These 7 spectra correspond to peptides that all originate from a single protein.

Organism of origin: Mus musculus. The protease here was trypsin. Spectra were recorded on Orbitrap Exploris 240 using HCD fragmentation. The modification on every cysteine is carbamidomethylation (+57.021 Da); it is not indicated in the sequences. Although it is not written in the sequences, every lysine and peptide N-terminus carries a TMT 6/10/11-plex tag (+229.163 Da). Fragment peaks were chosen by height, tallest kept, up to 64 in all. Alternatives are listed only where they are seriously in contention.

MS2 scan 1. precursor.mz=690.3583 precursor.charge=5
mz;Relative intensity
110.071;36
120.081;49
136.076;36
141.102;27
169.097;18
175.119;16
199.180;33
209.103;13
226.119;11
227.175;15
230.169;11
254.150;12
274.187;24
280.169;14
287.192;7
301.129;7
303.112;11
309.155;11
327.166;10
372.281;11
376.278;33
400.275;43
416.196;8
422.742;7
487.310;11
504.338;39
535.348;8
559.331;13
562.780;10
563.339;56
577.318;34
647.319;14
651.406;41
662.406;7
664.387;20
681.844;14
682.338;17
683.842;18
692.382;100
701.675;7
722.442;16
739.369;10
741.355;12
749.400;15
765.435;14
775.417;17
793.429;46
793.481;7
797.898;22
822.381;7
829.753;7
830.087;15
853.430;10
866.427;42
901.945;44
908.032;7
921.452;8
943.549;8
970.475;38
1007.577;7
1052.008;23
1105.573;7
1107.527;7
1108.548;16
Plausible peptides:
#1 GIYETPAGTILYHAHLDIEAFTMDREVR, probability 0.99
Annotated peaks:
imm(H): 110.071
imm(F): 120.081
imm(Y): 136.076
internal PA-28: 141.102
internal PA: 169.097
y1: 175.119
internal IL-28: 199.180
internal HA: 209.103
internal PAG: 226.119
internal IL: 227.175
intact tag: 230.169
y2: 274.187
y4(2+): 280.169
b1: 287.192
internal YH: 301.129
internal TPAG: 327.166
a2: 372.281
b2: 400.275
a3: 535.348
y4: 559.331
y9(2+): 562.780
b3: 563.339
y16(3+): 647.319
a4: 664.387
y11(2+): 683.842
b4: 692.382
y17(3+): 701.675
y18(3+): 739.369
y12(2+): 741.355
a5: 765.435
b5: 793.429
y13(2+): 797.898
y21(3+): 829.753
y21(3+)+i: 830.087
y22(3+): 853.430
y14(2+): 866.427
y15(2+): 901.945
y16(2+): 970.475
y17(2+): 1052.008
y9-17: 1107.527
y18(2+): 1108.548

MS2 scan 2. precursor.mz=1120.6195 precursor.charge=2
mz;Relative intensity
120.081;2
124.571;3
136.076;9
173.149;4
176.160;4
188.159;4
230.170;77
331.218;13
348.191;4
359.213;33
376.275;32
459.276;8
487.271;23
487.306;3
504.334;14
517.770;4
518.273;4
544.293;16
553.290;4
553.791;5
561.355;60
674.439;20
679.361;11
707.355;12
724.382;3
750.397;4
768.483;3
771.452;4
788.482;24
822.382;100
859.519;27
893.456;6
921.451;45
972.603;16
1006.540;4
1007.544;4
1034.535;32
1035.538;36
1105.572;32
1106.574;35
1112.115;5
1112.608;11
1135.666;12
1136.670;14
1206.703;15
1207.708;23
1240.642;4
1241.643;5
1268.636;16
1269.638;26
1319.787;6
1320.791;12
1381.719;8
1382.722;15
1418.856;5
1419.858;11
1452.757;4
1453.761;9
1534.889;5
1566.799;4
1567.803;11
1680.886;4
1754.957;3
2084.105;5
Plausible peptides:
#1 EQGYDVIAYLANIGQK, probability 0.99
Annotated peaks:
imm(Y): 136.076
intact tag: 230.170
a1: 331.218
internal IAY: 348.191
b1: 359.213
y1: 376.275
a2: 459.276
b2: 487.271
y2-17: 487.306
y2: 504.334
b3: 544.293
y3: 561.355
y4: 674.439
a4: 679.361
b4: 707.355
y5-17: 771.452
y5: 788.482
b5: 822.382
y6: 859.519
a6: 893.456
b6: 921.451
y7: 972.603
a7: 1006.540
a7+i: 1007.544
b7: 1034.535
b7+i: 1035.538
b8: 1105.572
b8+i: 1106.574
prec-17(2+): 1112.115
prec-17(2+)+i: 1112.608
y8: 1135.666
y8+i: 1136.670
y9: 1206.703
a9: 1240.642
a9+i: 1241.643
b9: 1268.636
y10: 1319.787
b10: 1381.719
y11: 1418.856
b11: 1452.757
b12: 1566.799

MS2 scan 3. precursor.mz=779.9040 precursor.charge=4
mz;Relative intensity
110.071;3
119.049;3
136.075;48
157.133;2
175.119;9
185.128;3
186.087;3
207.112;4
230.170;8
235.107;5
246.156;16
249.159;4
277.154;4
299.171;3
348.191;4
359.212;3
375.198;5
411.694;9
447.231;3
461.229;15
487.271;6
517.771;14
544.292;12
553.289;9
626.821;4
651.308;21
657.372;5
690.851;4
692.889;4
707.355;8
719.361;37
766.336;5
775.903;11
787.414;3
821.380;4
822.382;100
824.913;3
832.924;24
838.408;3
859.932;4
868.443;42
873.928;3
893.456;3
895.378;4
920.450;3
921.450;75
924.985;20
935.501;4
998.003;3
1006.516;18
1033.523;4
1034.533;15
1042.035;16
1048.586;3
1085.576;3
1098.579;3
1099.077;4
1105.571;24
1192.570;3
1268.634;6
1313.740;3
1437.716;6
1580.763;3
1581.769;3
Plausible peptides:
#1 EQGYDVIAYLANIGQKEDFEEAR, probability 0.99
Annotated peaks:
imm(Y): 136.075
internal IA-28: 157.133
y1: 175.119
internal IA: 185.128
internal QG: 186.087
internal AY-28: 207.112
intact tag: 230.170
internal AY: 235.107
y2: 246.156
internal YL-28: 249.159
internal YL: 277.154
internal LAN: 299.171
internal IAY: 348.191
b1: 359.212
y3: 375.198
b2: 487.271
b3: 544.292
y8(2+): 626.821
y5: 651.308
y9(2+): 690.851
b4: 707.355
y10(2+): 719.361
y6: 766.336
y11(2+): 775.903
b5: 822.382
y12(2+): 832.924
y13-17(2+): 859.932
y13(2+): 868.443
a6: 893.456
y7: 895.378
b6: 921.450
y14(2+): 924.985
y15-17(2+): 998.003
y15(2+): 1006.516
y16-17(2+): 1033.523
b7: 1034.533
y16(2+): 1042.035
y17(2+): 1098.579
y17(2+)+i: 1099.077
b8: 1105.571
b9: 1268.634
y10: 1437.716

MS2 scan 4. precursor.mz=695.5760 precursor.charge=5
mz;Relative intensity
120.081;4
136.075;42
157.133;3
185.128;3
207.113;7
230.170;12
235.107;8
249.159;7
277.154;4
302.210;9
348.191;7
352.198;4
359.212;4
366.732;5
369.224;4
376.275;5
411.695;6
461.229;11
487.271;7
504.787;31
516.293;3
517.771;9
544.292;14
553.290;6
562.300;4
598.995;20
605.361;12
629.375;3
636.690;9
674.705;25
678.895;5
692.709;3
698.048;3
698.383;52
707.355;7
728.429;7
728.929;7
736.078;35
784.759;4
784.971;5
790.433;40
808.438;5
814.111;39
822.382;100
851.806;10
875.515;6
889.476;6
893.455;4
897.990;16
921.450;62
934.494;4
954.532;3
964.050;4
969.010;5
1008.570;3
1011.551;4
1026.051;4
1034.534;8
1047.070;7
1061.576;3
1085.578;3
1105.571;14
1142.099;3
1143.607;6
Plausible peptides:
#1 EQGYDVIAYLANIGQKEDFEEARK, probability 0.99
Annotated peaks:
imm(F): 120.081
imm(Y): 136.075
internal IA-28: 157.133
internal IA: 185.128
internal AY-28: 207.113
intact tag: 230.170
internal AY: 235.107
internal YL-28: 249.159
internal YL: 277.154
y3(2+): 302.210
internal IAY: 348.191
b1: 359.212
y4(2+): 366.732
y1: 376.275
b2: 487.271
y6(2+): 504.787
a3: 516.293
b3: 544.292
y7-18(2+): 553.290
y7(2+): 562.300
y11(3+): 598.995
y12(3+): 636.690
y13(3+): 674.705
y14(3+): 698.383
b4: 707.355
y15(3+): 736.078
y16(3+): 790.433
y17(3+): 814.111
b5: 822.382
y18(3+): 851.806
y11-17(2+): 889.476
a6: 893.455
y11(2+): 897.990
b6: 921.450
y12(2+): 954.532
y6: 1008.570
y13(2+): 1011.551
b7: 1034.534
y14(2+): 1047.070
b8: 1105.571
Likely also present: SLRPGVAIADFVIFPPR/3 at m/z 695.41, with y3 369.224, y5 629.375, y7 875.515, y9 1061.576

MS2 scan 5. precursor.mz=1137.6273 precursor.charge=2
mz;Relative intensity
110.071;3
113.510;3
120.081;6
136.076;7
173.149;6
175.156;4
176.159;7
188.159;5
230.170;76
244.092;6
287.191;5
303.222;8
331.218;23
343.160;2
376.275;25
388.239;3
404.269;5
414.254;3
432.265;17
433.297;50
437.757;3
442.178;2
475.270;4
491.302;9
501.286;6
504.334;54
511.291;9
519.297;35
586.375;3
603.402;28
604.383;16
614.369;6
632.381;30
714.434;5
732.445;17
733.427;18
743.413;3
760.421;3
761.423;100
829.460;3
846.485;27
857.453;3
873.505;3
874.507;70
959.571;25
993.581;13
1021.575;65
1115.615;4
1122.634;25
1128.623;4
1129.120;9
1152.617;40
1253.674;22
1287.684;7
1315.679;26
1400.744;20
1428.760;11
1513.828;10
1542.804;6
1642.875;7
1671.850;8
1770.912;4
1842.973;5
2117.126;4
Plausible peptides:
#1 TTSLELFMYLNEVAGK, probability 0.99
Annotated peaks:
imm(F): 120.081
imm(Y): 136.076
intact tag: 230.170
internal NE: 244.092
a1: 303.222
b1: 331.218
internal NEV: 343.160
y1: 376.275
a2: 404.269
b2-18: 414.254
b2: 432.265
y2: 433.297
internal FMY: 442.178
a3: 491.302
b3-18: 501.286
y3: 504.334
b3: 519.297
y4-17: 586.375
y4: 603.402
a4: 604.383
b4-18: 614.369
b4: 632.381
y5-18: 714.434
y5: 732.445
a5: 733.427
b5-18: 743.413
b5: 761.423
y6-17: 829.460
y6: 846.485
b6: 874.507
y7: 959.571
a7: 993.581
b7: 1021.575
y8: 1122.634
prec-18(2+): 1128.623
prec-17(2+): 1129.120
b8: 1152.617
y9: 1253.674
a9: 1287.684
b9: 1315.679
y10: 1400.744
b10: 1428.760
y11: 1513.828
b11: 1542.804
y12: 1642.875
b12: 1671.850
b13: 1770.912
y14: 1842.973

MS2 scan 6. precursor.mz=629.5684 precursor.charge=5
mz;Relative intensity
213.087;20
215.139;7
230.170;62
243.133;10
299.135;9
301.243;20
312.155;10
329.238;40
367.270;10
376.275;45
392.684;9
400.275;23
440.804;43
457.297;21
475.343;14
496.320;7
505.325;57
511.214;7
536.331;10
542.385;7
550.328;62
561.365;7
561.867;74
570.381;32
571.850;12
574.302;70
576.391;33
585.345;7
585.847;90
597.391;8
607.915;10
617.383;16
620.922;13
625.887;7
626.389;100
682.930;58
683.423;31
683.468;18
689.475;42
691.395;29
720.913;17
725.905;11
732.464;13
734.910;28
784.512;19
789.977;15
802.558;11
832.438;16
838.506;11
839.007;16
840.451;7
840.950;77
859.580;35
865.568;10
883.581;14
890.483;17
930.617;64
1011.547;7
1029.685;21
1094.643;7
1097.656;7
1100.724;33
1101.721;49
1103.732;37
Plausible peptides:
#1 TQDPAKAPNSPDVLEIEFKK, probability 0.99
Annotated peaks:
internal DP: 213.087
internal LE-28: 215.139
intact tag: 230.170
internal LE: 243.133
internal PNS: 299.135
internal PDV: 312.155
y2(2+): 367.270
y1: 376.275
y3(2+): 440.804
y4-18(2+): 496.320
y4(2+): 505.325
internal PNSPD: 511.214
b6(2+): 550.328
y5(2+): 561.867
b3: 574.302
b7(2+): 585.847
internal PAKA: 597.391
y6-18(2+): 617.383
y6(2+): 626.389
y7(2+): 682.930
b9(2+): 691.395
b10-18(2+): 725.905
y8(2+): 732.464
b10(2+): 734.910
y9(2+): 789.977
b12-17(2+): 832.438
y10(2+): 838.506
y10(2+)+i: 839.007
b12(2+): 840.950
b13(2+): 890.483
b15(2+): 1011.547
Likely also present: VAGILTVK/2 at m/z 629.93, with b2 400.275, b3 457.297, y2 475.343, b4 570.381, y3 576.391, b5 683.468, y4 689.475, b6 784.512, y5 802.558, y6 859.580, b7 883.581, y7 930.617

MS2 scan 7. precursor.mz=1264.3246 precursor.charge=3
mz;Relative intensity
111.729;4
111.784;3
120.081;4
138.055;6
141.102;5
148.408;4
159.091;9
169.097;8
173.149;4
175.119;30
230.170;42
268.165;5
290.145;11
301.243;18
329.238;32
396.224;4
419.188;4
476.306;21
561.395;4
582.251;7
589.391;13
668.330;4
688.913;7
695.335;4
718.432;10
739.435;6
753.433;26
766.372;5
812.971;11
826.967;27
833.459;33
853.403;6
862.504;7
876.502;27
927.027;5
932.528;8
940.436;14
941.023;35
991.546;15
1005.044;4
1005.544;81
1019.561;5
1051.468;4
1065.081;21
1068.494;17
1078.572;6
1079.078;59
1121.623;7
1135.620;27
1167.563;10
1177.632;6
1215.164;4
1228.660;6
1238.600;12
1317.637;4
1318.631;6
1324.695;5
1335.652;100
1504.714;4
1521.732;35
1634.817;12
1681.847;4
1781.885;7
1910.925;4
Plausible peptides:
#1 VFIEDVSKEFVEEFIWPAVQSSALYEDR, probability 0.99
Annotated peaks:
imm(F): 120.081
internal PA-28: 141.102
imm(W): 159.091
internal PA: 169.097
y1: 175.119
intact tag: 230.170
internal PAV: 268.165
y2: 290.145
a1: 301.243
b1: 329.238
internal PAVQ: 396.224
y3: 419.188
b2: 476.306
a3: 561.395
y4: 582.251
b3: 589.391
y12(2+): 668.330
b8(2+): 688.913
y5: 695.335
b4: 718.432
b9(2+): 753.433
y6: 766.372
b10(2+): 826.967
b5: 833.459
y7: 853.403
b11(2+): 876.502
b6: 932.528
y8: 940.436
b12(2+): 941.023
b13(2+): 1005.544
b7: 1019.561
y9-17: 1051.468
y9: 1068.494
b14(2+): 1079.078
b15(2+): 1135.620
y10: 1167.563
b16(2+): 1228.660
y11: 1238.600
y12-18: 1317.637
y12-17: 1318.631
y12: 1335.652
y13-17: 1504.714
y13: 1521.732
y14: 1634.817
y15: 1781.885
y16: 1910.925

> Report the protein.
Argininosuccinate synthase (Ass1, P16460).

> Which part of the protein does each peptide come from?
EQGYDVIAYLANIGQK (26-41), EQGYDVIAYLANIGQKEDFEEAR (26-48), EQGYDVIAYLANIGQKEDFEEARK (26-49), VFIEDVSKEFVEEFIWPAVQSSALYEDR (59-86), TQDPAKAPNSPDVLEIEFKK (210-229), TTSLELFMYLNEVAGK (245-260), GIYETPAGTILYHAHLDIEAFTMDREVR (280-307).

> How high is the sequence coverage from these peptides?
28%, that is 116 of 412 residues.